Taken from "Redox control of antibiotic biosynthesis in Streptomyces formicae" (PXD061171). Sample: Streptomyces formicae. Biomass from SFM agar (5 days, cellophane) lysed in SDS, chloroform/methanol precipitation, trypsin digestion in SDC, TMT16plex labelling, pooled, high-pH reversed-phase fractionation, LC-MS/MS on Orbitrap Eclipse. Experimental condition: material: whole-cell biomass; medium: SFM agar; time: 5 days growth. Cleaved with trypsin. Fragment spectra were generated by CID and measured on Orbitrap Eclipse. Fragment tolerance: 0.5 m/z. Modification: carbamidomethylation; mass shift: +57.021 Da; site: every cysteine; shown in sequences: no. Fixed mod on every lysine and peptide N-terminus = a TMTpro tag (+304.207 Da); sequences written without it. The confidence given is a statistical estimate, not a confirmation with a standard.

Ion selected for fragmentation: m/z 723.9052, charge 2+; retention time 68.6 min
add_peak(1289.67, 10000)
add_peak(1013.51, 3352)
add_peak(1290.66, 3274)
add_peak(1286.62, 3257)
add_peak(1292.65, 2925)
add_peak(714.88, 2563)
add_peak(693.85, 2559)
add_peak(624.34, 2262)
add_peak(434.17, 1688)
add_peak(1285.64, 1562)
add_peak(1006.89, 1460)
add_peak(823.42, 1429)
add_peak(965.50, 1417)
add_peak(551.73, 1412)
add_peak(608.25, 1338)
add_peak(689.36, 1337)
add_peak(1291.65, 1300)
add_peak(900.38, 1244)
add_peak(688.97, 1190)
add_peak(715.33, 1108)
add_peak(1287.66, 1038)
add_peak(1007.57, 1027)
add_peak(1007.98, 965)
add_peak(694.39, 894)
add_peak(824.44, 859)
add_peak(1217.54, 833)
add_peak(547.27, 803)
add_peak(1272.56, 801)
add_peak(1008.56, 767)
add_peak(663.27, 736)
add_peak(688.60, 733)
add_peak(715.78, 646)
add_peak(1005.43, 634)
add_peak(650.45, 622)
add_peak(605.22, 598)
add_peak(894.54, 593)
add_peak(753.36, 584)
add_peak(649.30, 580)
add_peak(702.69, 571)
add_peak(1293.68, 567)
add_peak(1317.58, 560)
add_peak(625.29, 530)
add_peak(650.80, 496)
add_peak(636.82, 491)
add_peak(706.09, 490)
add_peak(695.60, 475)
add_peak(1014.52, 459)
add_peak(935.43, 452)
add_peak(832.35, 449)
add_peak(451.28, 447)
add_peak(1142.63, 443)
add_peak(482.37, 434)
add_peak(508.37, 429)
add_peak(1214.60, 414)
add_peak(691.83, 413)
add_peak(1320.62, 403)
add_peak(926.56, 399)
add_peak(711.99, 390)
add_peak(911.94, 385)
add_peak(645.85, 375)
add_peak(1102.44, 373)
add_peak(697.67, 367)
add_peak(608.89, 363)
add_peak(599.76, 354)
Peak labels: y4 (482.37) | y6 (624.34) | y7 (753.36) | y8 (900.38) | y9 (1013.51) | b1 (434.17) | b2 (547.27) | b3 (694.39) | b4 (823.42) | b5 (894.54) | b6 (965.50) | b7 (1102.44) | b7++ (551.73) | b9 (1272.56) | precursor-H2O++ (714.88) | y6 13C (625.29) | b4 13C (824.44) | y9 13C (1014.52)
Shortlist:
* ELFEAAHLGR (confidence 99%)
Molecular formula: C59[13C]7H104N16[15N]2O18; Monoisotopic mass: 1445.7952 Da; Error: +0.5 ppm; Explained intensity: 30%; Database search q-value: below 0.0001; Protein: Hydrolase, putative (KY5_6755c, A0A291QJZ1); Residues: 46-55; Species: Streptomyces formicae; Order not shown by the fragments: L8-G9